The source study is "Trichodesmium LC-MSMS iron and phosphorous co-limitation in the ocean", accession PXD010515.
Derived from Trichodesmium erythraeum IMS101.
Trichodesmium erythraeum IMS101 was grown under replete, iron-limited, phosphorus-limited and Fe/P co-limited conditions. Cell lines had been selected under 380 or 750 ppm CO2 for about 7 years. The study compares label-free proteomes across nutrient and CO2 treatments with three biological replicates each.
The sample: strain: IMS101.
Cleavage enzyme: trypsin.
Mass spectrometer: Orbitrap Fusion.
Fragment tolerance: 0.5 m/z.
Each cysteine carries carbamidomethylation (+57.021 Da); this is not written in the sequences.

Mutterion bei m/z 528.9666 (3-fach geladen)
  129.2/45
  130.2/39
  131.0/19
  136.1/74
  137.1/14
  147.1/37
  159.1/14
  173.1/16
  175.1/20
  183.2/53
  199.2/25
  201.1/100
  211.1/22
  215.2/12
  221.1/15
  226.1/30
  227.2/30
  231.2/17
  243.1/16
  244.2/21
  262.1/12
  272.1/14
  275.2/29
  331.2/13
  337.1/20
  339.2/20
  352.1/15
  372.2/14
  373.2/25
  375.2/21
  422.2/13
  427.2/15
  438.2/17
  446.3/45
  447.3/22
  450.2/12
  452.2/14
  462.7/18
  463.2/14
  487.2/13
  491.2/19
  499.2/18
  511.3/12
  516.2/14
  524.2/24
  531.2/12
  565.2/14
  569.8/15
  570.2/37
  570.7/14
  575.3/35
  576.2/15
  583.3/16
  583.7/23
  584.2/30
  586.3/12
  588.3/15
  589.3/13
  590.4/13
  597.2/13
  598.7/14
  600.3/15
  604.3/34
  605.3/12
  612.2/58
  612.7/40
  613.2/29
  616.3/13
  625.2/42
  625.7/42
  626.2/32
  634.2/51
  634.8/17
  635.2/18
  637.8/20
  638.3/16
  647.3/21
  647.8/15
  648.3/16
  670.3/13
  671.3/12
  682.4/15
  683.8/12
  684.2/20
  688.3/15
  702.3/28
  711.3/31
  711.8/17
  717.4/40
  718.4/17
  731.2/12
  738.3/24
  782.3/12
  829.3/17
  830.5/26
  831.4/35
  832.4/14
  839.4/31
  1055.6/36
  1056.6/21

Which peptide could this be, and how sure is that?
  ASLEEPQILITDKK [0.99]

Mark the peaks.
mz,ion
129.2,y_1-H2O
147.1,y_1
159.1,b_2
244.2,a_3
272.1,b_3
275.2,y_2
372.2,y_3-H2O
373.2,y_3-NH3 or a_4
491.2,y_4
604.3,y_5
605.3,y_5 isotope
717.4,y_6
718.4,y_6 isotope
830.5,y_7
1055.6,y_9
1056.6,y_9 isotope

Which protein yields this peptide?
Chaperonin GroEL 2 (groEL2, Q10WQ4), residues 212 to 225.